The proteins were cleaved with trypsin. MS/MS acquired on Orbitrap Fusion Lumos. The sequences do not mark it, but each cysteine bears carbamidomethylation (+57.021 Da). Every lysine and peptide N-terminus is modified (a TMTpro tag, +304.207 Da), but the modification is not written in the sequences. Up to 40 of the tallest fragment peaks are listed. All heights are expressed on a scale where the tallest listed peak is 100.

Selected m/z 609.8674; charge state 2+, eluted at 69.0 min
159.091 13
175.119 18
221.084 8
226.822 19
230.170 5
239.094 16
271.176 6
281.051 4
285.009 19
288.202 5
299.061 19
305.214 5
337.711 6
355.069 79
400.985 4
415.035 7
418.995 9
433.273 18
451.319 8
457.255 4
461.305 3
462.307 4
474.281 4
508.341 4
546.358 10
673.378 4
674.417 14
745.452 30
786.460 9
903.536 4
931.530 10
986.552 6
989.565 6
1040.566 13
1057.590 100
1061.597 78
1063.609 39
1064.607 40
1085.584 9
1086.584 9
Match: QIQAWLR (0.99)
PTMs: only the fixed ones
Share of listed intensity explained: 23%
Backbone bonds with an ion: 6 of 6
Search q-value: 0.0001
Observed mass: 1217.720 Da
Residues the ladder does not order: none
Interpreted peaks:
159.091 13 imm. W
175.119 18 y1
221.084 8 unassigned
226.822 19 unassigned
230.170 5 unassigned
239.094 16 unassigned
271.176 6 y2-NH3
281.051 4 unassigned
285.009 19 unassigned
288.202 5 y2
299.061 19 unassigned
305.214 5 tag ion
337.711 6 unassigned
355.069 79 unassigned
400.985 4 unassigned
415.035 7 unassigned
418.995 9 unassigned
433.273 18 b1
451.319 8 unassigned
457.255 4 y3-NH3
461.305 3 unassigned
462.307 4 unassigned
474.281 4 y3
508.341 4 unassigned
546.358 10 b2
673.378 4 y5
674.417 14 b3
745.452 30 b4
786.460 9 y6
903.536 4 a5
931.530 10 b5
986.552 6 unassigned
989.565 6 unassigned
1040.566 13 unassigned
1057.590 100 unassigned
1061.597 78 unassigned
1063.609 39 unassigned
1064.607 40 unassigned
1085.584 9 unassigned
1086.584 9 unassigned